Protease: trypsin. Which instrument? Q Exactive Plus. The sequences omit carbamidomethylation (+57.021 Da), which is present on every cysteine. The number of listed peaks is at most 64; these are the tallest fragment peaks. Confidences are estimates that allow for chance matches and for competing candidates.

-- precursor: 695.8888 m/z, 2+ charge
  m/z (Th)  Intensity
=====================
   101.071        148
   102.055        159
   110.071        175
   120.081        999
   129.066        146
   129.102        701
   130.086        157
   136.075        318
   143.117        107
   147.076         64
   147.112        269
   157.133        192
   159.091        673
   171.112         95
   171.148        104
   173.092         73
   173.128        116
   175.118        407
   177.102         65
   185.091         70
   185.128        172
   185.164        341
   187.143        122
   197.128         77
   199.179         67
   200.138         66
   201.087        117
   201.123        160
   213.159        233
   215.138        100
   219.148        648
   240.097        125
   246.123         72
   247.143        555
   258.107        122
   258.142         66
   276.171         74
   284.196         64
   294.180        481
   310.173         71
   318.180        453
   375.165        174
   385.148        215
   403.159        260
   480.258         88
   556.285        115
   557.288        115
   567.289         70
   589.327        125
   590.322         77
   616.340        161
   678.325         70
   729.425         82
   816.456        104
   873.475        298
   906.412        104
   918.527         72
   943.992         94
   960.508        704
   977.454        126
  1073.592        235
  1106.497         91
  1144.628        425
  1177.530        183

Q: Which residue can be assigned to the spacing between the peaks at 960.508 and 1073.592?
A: Between the peaks lies a gap of 113.084, matching leucine or isoleucine (L/I), for which the residue mass is 113.084.

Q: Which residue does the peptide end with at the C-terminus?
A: Residue: arginine (R).

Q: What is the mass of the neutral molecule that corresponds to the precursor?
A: Mass (neutral) 1389.763 Da, computed as (m/z − 1.00728) × 2.

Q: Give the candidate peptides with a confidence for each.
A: FVALSGSIAQLER - very strong, 99%

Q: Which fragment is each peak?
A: y1 at 175.12 | y5 at 616.34 | y6 at 729.43 | y7 at 816.46 | y8 at 873.48 | y9 at 960.51 | y10 at 1073.59 | y11 at 1144.63 | b2 at 247.14 | b3 at 318.18 | a2 at 219.15 | int(LSG) at 258.14 | int(VAL) at 284.20 | Imm-Q at 101.07 | Imm-E at 102.06 | Imm-F at 120.08

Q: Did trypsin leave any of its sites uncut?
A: It has none.

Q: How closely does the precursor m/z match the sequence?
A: Error in ppm: +1.0 (calculated m/z 695.8881).

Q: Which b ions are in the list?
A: b2 and b3.